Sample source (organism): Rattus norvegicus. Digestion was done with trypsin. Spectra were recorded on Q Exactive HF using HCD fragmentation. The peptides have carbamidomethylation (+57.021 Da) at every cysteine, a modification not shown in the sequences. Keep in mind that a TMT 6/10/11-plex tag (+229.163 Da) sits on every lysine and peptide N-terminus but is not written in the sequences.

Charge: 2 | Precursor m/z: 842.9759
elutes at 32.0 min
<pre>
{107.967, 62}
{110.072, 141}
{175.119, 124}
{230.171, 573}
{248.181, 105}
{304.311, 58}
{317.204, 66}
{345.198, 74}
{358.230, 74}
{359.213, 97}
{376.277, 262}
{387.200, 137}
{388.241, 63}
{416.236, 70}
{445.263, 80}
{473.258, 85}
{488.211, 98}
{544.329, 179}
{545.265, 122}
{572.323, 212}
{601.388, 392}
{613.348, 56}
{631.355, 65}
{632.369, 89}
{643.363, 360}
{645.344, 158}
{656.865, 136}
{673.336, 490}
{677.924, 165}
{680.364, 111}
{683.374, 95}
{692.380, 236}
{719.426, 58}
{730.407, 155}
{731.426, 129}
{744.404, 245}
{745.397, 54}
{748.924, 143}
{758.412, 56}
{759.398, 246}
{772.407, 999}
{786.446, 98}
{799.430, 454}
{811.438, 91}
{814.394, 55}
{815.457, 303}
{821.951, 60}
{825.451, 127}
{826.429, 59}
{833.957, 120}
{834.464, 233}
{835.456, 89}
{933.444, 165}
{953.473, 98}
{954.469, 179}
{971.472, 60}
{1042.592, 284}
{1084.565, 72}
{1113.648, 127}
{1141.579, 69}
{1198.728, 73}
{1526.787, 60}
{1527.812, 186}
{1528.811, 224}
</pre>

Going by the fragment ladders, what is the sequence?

The precursor at m/z 842.9759, charge 2+, has a neutral mass of 1683.937 Da.

y series, read from the C-terminus, beginning at water plus a proton (19.018):
y1 376.277: +357.259 = K(+229.16)
y3 601.388: +225.111 = a gap that may be P + Q (this step gives no order)
y ion 1042.592: +441.204 = an unassigned stretch
Remainder from the last y ion to MH+: 642.35 = an unassigned stretch

b series, reading in from the N-terminus, initial value a proton (1.007):
b1 359.213: +358.206 = E with the terminal +229.16
b2 473.258: +114.045 = N
b3 572.323: +99.065 = V
b4 643.363: +71.040 = A
b6 811.438: +168.075 = a gap that may be A + P (this step gives no order)
b7 971.472: +160.034 = C(+57.02)
b8 1084.565: +113.093 = L/I
MH+ less water exceeds the last b ion by 582.37, corresponding to an unassigned stretch

So far the sequence reads ENVA[168.075]CL[225.111]K, with masses in place of the unread parts. L is written for L/I.

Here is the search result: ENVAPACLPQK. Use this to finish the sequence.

PA weighs 168.090, for the gap of 168.075.
PQ weighs 225.111, for the gap of 225.111.
The peptide's calculated mass is 1683.938 Da.

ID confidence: confident, 99%
Fragment matches:
* 230.171 = intact tag
* 359.213 = b1
* 376.277 = y1
* 445.263 = a2
* 473.258 = b2
* 544.329 = a3
* 572.323 = b3
* 601.388 = y3
* 643.363 = b4
* 811.438 = b6
* 834.464 = parent-NH3(2+)
* 953.473 = b7-H2O
* 954.469 = b7-NH3
* 971.472 = b7
* 1042.592 = y7
* 1084.565 = b8